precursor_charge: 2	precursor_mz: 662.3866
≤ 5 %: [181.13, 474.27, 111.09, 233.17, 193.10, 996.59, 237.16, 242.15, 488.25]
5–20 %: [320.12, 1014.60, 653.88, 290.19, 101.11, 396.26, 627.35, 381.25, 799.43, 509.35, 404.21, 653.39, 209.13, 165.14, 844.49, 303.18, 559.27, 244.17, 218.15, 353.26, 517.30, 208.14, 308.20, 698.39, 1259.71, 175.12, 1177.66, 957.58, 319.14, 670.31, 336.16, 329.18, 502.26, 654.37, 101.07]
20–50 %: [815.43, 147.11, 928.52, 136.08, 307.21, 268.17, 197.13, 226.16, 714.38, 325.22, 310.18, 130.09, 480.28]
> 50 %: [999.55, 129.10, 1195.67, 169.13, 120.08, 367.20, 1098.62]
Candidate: KPVALTSFLGYK (99%)
Modified residues: none
Molecular formula: C64H102N14O16
Calculated mass: 1322.7598 Da
Mass error: -0.9 ppm
Bonds covered: 11 of 11
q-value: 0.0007
Protein match: Large ribosomal subunit protein uL3 (RPL3, P14126)
Residues: 39-50
Species: Saccharomyces cerevisiae
Precursor neutral mass: 1322.759 Da
Peak identities:
147.11  y1
310.18  y2
367.20  y3
480.28  y4
627.35  y5
714.38  y6
815.43  y7
928.52  y8
999.55  y9
1098.62  y10
1195.67  y11
226.16  b2
325.22  b3
396.26  b4
509.35  b5
844.49  b8
957.58  b9
1014.60  b10
1177.66  b11
129.10  y1-H2O
130.09  y1-NH3
208.14  b2-H2O
209.13  b2-NH3
307.21  b3-H2O
308.20  b3-NH3
996.59  b10-H2O
101.11  a1
653.39  parent-H2O(2+)
653.88  parent-NH3(2+)
169.13  PV-CO internal
197.13  PV internal
268.17  PVA internal
336.16  TSF internal
381.25  PVAL internal
120.08  imm(F)
136.08  imm(Y)

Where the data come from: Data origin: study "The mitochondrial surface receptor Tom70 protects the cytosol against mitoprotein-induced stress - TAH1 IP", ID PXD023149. The sample was prepared from Saccharomyces cerevisiae. Sample conditions: material: cell lysate; extract: GFP-Trap immunoprecipitate. The proteins were cleaved with trypsin. These spectra were measured on Q Exactive HF. Fragment peaks have been charge-reduced to 1+ wherever their charge could be determined.